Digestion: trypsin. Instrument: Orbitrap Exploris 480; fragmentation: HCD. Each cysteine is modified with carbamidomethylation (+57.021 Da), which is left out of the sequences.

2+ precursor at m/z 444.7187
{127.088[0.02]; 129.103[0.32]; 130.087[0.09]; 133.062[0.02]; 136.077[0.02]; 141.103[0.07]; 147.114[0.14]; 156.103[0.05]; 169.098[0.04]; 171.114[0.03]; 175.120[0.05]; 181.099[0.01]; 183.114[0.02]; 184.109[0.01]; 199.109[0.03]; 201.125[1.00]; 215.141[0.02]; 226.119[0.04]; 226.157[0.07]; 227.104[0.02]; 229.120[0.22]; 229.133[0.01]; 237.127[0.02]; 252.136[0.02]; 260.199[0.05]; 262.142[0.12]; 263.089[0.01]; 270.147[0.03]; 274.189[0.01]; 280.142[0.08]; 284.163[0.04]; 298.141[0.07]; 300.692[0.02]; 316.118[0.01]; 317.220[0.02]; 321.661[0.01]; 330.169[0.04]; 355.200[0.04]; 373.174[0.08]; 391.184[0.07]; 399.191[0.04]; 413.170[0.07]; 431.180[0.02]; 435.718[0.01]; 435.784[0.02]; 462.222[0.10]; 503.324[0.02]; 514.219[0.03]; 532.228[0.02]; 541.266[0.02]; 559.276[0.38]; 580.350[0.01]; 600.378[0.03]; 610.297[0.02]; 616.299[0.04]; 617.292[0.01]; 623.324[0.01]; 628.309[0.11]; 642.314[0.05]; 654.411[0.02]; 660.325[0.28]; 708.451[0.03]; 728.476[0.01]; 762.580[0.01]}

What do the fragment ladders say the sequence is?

Since the precursor at m/z 444.7187 has charge 2+, its neutral mass is 887.423 Da.

y series read C-terminus first; origin at water plus a proton (19.018):
y1 147.114: +128.096 = K
y2 262.142: +115.028 = D
y3 391.184: +129.042 = E
y4 462.222: +71.038 = A
y5 559.276: +97.054 = P
y6 660.325: +101.049 = T
Going from the last y ion to the whole peptide (MH+): 228.11 = a gap that may be D + L/I, or E + V, or M + P, or N + N (this step gives no order)

Starting from a proton (1.007), the b series reads from the N-terminus:
b2 229.120: +228.113 = a gap that may be D + L/I, or E + V, or M + P (this step gives no order)
b3 330.169: +101.049 = T

These singly charged ions give only part of the sequence: <228.113>TPAEDK.

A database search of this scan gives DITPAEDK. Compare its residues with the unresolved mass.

DI accounts for the 228.113 gap (calc. 228.111).
Calculated mass 887.424 Da; observed 887.423 Da.

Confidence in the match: confident, 99%
Fragment matches: 147.114 = y_1; 262.142 = y_2; 391.184 = y_3; 462.222 = y_4; 559.276 = y_5; 280.142 = y_5^2; 660.325 = y_6; 229.120 = b_2; 330.169 = b_3; 129.103 = y_1-H2O; 130.087 = y_1-NH3; 373.174 = y_3-H2O; 541.266 = y_5-H2O; 642.314 = y_6-H2O; 321.661 = y_6-H2O^2; 201.125 = a_2; 435.718 = p-H2O^2; 141.103 = int(PA-CO); 169.098 = int(PA); 171.114 = int(TP-CO); 181.099 = int(TP-H2O); 199.109 = int(TP); 215.141 = int(IT); 252.136 = int(TPA-H2O); 270.147 = int(TPA); 298.141 = int(PAE); 316.118 = int(AED); 399.191 = int(TPAE); 413.170 = int(PAED)